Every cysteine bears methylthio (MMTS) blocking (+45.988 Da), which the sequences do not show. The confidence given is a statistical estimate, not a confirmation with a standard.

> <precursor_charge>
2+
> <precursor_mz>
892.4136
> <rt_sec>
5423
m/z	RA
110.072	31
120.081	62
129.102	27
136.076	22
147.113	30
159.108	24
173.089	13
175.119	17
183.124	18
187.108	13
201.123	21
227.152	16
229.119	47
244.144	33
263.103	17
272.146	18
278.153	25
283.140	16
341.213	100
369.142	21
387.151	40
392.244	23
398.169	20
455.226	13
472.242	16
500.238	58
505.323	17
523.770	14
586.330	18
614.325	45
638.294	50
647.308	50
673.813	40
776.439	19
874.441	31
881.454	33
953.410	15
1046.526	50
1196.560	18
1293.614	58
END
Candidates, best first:
1) LDFDPGQDTYQYPPK: 0.90
Modifications: none | Matched intensity: 31% | Measured neutral mass: 1782.813 Da
Ion assignments:
120.081 → imm. F
129.102 → y1-H2O
136.076 → imm. Y
147.113 → y1
201.123 → a2
229.119 → b2
283.140 → internal-PGQ
398.169 → internal-DPGQ
647.308 → y11^2+
1196.560 → y10
1293.614 → y11

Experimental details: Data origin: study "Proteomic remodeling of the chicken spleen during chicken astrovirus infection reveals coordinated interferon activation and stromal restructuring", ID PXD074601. Organism: Gallus gallus. Conditions of this sample: strain: specific-pathogen-free White Leghorn; material: spleen; time: 4 days post-infection. The protease used was trypsin. Spectra were acquired on Q Exactive.